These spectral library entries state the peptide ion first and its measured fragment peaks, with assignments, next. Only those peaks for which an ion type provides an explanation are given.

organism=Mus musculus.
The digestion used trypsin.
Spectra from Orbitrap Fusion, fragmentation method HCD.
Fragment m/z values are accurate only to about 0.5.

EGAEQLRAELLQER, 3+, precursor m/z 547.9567
m/z 169.0 | intensity 12 | ion b2-H2O
m/z 175.1 | intensity 17 | ion y1
m/z 187.1 | intensity 9 | ion b2
m/z 240.1 | intensity 15 | ion b3-H2O
m/z 258.1 | intensity 9 | ion b3
m/z 273.3 | intensity 7 | ion y4^2+
m/z 304.1 | intensity 7 | ion y2
m/z 369.2 | intensity 15 | ion b4-H2O
m/z 415.3 | intensity 8 | ion y3-NH3
m/z 432.2 | intensity 36 | ion y3
m/z 433.2 | intensity 7 | ion y3 13C
m/z 497.3 | intensity 7 | ion b5-H2O
m/z 508.0 | intensity 60 | ion y8^2+
m/z 545.4 | intensity 36 | ion y4
m/z 564.6 | intensity 100 | ion y9^2+
m/z 628.6 | intensity 98 | ion y10^2+
m/z 658.4 | intensity 27 | ion y5
m/z 684.1 | intensity 40 | ion y11-H2O^2+
m/z 693.1 | intensity 64 | ion y11^2+
m/z 728.6 | intensity 35 | ion y12^2+
m/z 757.2 | intensity 41 | ion y13^2+
m/z 766.5 | intensity 7 | ion b7-H2O
m/z 787.4 | intensity 9 | ion y6
m/z 837.5 | intensity 5 | ion b8-H2O
m/z 838.5 | intensity 3 | ion b8-H2O 13C
m/z 858.5 | intensity 18 | ion y7
m/z 859.5 | intensity 4 | ion y7 13C
m/z 966.5 | intensity 21 | ion b9-H2O
m/z 967.5 | intensity 14 | ion b9-H2O 13C
m/z 1079.6 | intensity 11 | ion b10-H2O
How sure: 0.99